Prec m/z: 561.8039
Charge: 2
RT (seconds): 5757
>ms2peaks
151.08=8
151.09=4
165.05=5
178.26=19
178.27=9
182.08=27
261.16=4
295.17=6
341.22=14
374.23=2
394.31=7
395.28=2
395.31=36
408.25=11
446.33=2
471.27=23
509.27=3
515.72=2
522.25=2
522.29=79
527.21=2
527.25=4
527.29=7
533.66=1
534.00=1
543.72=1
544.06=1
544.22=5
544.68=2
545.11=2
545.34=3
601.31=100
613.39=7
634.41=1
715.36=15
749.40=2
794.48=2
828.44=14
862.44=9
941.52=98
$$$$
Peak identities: 182.08 [y1 +Y]; 295.17 [y2 +I]; 408.25 [y3 +L]; 522.29 [y4 +N]; 862.44 [y7 +PGW]; 261.16 [b2 +FL]; 601.31 [b5 +PGW]; 715.36 [b6 +N]; 828.44 [b7 +L]; 941.52 [b8 +I]; 341.22 [int(NLI)]
Proposed peptides:
1) FLPGWNLIY, probability 99%
Formula: C58H79N11O12
Intensity explained: 70%
Backbone bonds with an ion: 5 of 8

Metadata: The biological material was derived from Homo sapiens. The sample: material: brain tumor tissue; clinical group: medulloblastoma; extract: HLA class I immunoprecipitation (W6/32). Peptides analyzed as is, no protease digest. Fragmentation: CID; instrument: Orbitrap Fusion Lumos.